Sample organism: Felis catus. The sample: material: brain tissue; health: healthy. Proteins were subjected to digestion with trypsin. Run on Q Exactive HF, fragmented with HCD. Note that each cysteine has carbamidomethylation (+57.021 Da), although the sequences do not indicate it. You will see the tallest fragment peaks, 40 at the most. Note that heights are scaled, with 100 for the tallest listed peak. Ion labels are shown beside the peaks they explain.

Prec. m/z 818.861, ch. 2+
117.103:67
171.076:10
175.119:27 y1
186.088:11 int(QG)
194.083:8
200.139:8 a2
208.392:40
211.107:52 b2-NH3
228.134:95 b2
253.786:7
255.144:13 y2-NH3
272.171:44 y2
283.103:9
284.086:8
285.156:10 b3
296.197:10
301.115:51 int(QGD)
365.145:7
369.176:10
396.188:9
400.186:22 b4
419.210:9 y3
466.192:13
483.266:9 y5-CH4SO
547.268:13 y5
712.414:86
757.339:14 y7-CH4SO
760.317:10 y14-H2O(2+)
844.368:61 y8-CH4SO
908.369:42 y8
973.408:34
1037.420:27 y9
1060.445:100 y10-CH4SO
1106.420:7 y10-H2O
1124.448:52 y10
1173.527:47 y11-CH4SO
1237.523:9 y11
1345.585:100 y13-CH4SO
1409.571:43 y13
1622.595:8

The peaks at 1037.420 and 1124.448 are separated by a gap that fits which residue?
The gap equals 87.028 and corresponds to serine (S), which has a residue mass of 87.032.

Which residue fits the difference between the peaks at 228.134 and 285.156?
The distance between the peaks is 57.022, which fits the residue mass of glycine (G), 57.021.

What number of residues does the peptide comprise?
Residues: 15.

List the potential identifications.
  VQGDLSESNCGAM(+15.99)PR (99%)

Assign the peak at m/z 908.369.
It is y8 at m/z 908.369: the last 8 residues (SNCGAMPR), charge 1+.

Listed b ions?
b2, b3 and b4.

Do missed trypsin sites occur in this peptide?
None were missed.

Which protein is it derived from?
Contactin associated protein 1 (CNTNAP1, A0ABI7X5W1), residues 1240 to 1254.